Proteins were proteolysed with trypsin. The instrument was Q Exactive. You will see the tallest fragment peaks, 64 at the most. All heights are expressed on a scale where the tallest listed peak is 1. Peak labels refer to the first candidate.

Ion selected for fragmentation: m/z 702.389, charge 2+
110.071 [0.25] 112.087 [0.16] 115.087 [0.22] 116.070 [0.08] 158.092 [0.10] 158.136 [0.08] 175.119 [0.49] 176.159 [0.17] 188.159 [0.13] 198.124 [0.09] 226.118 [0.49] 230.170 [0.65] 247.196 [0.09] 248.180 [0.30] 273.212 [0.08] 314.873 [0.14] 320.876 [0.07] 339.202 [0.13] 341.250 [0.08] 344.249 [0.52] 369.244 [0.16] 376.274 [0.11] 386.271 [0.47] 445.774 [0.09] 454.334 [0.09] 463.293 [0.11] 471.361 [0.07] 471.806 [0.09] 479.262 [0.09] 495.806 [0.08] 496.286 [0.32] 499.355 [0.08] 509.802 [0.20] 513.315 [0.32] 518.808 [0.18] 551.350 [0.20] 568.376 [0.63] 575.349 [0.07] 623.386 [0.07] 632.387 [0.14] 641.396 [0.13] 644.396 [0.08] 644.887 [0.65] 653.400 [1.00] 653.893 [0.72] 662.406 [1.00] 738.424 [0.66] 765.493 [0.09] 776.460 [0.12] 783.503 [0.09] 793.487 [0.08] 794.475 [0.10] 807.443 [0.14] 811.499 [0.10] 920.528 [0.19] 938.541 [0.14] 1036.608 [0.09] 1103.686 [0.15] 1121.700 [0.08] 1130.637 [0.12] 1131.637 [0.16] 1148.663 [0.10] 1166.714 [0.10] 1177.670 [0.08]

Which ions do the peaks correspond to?
112.087 immonium R-NH3; 158.092 y_1-NH3; 175.119 y_1; 230.170 intact tag; 339.202 int(PQI); 386.271 b_1; 445.774 b_6-H3PO4(2+); 471.361 a_2; 496.286 y_4-NH3; 499.355 b_2; 509.802 b_7-H3PO4(2+); 513.315 y_4; 568.376 b_3-H3PO4; 653.400 precursor-H3PO4(2+); 738.424 y_6; 793.487 b_5-H3PO4; 807.443 y_7-H3PO4; 920.528 y_8-H3PO4

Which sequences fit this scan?
[TMT6plex]-RLS[Phospho]PQPQIR [0.99]

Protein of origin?
Coiled-coil domain-containing protein 14 (CCDC14, Q49A88), residues 796 to 804.

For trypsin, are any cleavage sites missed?
Yes: after R1 (1 in all).